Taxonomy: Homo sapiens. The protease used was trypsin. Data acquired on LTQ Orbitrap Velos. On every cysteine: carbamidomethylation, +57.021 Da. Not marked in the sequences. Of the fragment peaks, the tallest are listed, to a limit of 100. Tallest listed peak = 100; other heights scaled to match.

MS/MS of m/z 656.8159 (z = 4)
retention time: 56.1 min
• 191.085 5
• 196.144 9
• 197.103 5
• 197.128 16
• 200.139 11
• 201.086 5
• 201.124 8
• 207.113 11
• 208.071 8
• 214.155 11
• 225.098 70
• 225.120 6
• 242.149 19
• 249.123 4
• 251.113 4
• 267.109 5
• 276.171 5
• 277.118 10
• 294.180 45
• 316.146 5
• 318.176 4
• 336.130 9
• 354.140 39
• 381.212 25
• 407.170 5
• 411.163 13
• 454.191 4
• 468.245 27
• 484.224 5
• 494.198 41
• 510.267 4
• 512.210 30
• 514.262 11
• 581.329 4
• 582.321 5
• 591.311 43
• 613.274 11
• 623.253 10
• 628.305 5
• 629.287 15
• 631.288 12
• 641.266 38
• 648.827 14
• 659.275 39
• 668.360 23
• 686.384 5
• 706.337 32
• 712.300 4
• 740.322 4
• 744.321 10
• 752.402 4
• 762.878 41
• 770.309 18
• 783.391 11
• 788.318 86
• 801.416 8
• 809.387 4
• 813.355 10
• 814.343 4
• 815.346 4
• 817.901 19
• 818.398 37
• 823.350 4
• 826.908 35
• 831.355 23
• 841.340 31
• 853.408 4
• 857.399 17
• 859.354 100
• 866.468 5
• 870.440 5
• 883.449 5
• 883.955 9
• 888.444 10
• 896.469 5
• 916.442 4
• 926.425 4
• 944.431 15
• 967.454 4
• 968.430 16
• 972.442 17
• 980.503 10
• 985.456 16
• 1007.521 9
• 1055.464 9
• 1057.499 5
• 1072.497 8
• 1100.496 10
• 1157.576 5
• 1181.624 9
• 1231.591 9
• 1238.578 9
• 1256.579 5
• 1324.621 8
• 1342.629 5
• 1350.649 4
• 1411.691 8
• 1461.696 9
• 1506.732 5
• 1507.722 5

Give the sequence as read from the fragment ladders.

The precursor's neutral mass is 2623.234 Da, given m/z 656.8159 and charge 4+.

Take water plus a proton (19.018) as the start and read the y series from the C-terminus:
y2 294.180: +275.162 = a gap, perhaps F + K
y3 381.212: +87.032 = S
y4 468.245: +87.033 = S
y5 581.329: +113.084 = L/I
y6 668.360: +87.031 = S
y7 783.391: +115.031 = D
y8 896.469: +113.078 = L/I
y10 1181.624: +285.155 = a gap, perhaps E + R, or V + W
From the last y ion to the intact peptide (MH+): 1442.62 = an unassigned stretch

The b ions, taken from the N-terminus, build up from a proton (1.007):
b2 225.098: +224.091 = a gap, perhaps H + S
b3 354.140: +129.042 = E
b4 411.163: +57.023 = G
b5 512.210: +101.047 = T
b6 659.275: +147.065 = F
b7 788.318: +129.043 = E
b8 859.354: +71.036 = A
b9 972.442: +113.088 = L/I
b10 1100.496: +128.054 = Q

Joining the ladders at b 1100.496 and y 1181.624: 343.13 = an unassigned stretch

Partial sequence: [224.091]EGTFEALQ[343.13][285.155]LDSLSS[275.162]. L = Leu or Ile.

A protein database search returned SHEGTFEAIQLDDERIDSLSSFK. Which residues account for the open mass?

Gap 224.091 -> SH (224.091)
Gap 343.13 -> LDD (343.138)
Gap 285.155 -> ER (285.144)
Gap 275.162 -> FK (275.163)
Calculated mass 2623.240 Da; observed 2623.234 Da.

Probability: 0.99
Assigned peaks:
mz,ion
197.10,a2+
201.09,int(EA)
201.12,int(SL)
214.16,int(IQ-CO)
225.10,b2+
242.15,int(IQ)
249.12,int(TF)
267.11,int(HE)
276.17,y2-H2O+
277.12,int(FE)
294.18,y2+
336.13,b3-H2O+
354.14,b3+
381.21,y3+
411.16,b4+
468.25,y4+
494.20,b5-H2O+
512.21,b5+
514.26,int(DERI)
581.33,y5+
591.31,y10++
641.27,b6-H2O+
648.83,y11++
659.28,b6+
668.36,y6+
706.34,y12++
762.88,y13++
770.31,b7-H2O+
783.39,y7+
788.32,b7+
817.90,y14-H2O++
818.40,y14-NH3++
826.91,y14++
841.34,b8-H2O+
859.35,b8+
883.45,y15++
883.96,y15++ iso1
896.47,y8+
972.44,b9+
1072.50,a10+
1100.50,b10+
1181.62,y10+
1506.73,y13-H2O+
1507.72,y13-NH3+